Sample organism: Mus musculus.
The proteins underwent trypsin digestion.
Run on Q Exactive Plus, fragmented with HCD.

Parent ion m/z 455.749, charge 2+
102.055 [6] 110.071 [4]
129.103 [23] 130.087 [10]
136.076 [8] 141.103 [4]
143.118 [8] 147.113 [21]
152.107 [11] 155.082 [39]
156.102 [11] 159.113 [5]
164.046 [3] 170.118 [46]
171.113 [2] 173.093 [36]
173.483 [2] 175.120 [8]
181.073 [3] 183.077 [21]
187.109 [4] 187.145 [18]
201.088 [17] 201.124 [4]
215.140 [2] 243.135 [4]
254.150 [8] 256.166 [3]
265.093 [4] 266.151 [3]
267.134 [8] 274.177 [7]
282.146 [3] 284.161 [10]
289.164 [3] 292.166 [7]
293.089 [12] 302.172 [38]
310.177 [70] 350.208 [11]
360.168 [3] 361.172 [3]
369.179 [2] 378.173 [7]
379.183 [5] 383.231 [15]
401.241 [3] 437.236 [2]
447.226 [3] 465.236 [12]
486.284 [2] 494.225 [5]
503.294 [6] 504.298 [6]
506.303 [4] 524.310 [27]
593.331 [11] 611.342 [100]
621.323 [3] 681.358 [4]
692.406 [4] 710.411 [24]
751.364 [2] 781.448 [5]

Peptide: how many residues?
Length: 7 residues.

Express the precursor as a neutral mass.
It comes to 909.483 Da, via (m/z − 1.00728) × 2.

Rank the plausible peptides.
EAVSK(hib)YK
Estimated confidence: very likely
Also possible: none

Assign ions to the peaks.
- a1, 102.055
- y1-18, 129.103
- y1-17, 130.087
- imm Y, 136.076
- int(AV-28), 143.118
- y1, 147.113
- int(VS-28), 159.113
- int(AV), 171.113
- a2, 173.093
- b2-18, 183.077
- int(VS), 187.109
- b2, 201.088
- int(SK(hib)-28), 274.177
- b3-18, 282.146
- int(SK(hib)-18), 284.161
- y2-18, 292.166
- int(SK(hib)), 302.172
- y2, 310.177
- b4-18, 369.179
- int(VSK(hib)-18), 383.231
- int(VSK(hib)), 401.241
- int(SK(hib)Y-18), 447.226
- int(SK(hib)Y), 465.236
- y3, 524.310
- y4-18, 593.331
- y4, 611.342
- y5-18, 692.406
- y5, 710.411
- y6, 781.448